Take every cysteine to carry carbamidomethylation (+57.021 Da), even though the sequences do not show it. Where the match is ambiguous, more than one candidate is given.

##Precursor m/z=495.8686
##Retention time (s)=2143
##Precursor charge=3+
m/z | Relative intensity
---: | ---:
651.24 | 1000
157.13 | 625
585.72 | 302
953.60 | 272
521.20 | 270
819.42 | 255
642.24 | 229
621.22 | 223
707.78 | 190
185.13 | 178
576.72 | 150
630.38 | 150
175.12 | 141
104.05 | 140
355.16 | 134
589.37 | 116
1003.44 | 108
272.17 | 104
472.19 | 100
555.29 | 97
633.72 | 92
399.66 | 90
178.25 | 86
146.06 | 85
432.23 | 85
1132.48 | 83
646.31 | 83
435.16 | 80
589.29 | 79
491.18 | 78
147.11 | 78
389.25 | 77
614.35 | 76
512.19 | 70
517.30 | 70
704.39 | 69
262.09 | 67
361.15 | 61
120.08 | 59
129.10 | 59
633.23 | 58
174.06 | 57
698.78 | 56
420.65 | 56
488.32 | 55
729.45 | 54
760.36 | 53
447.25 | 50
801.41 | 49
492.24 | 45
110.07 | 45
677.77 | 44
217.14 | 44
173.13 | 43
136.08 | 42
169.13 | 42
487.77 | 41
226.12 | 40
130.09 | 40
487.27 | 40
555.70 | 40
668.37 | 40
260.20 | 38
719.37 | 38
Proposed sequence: ALMEGGENGPWMR and a calcium ion in place of two protons (+37.947 Da), position not fixed by the fragments
ID confidence: 90%
Next best: none close
Protein's organism: Homo sapiens
What each peak is: {"651.24": "y11++", "157.13": "a2+", "585.72": "y10++", "642.24": "y11-H2O++", "707.78": "y12++", "185.13": "b2+", "576.72": "y10-H2O++", "175.12": "y1+", "104.05": "Imm-M", "1003.44": "y9+", "472.19": "y12+++", "646.31": "y5+", "589.29": "y4+", "698.78": "y12-H2O++", "760.36": "y6+", "492.24": "y3+"}

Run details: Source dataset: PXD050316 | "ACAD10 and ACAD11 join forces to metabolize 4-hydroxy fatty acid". Species of origin: Homo sapiens. Sample details: material: cell lysate affinity pull-down; extract: anti-HA pull-down. The protein sample was treated with trypsin for digestion. The spectra come from Orbitrap Fusion Lumos, and fragmentation was by HCD.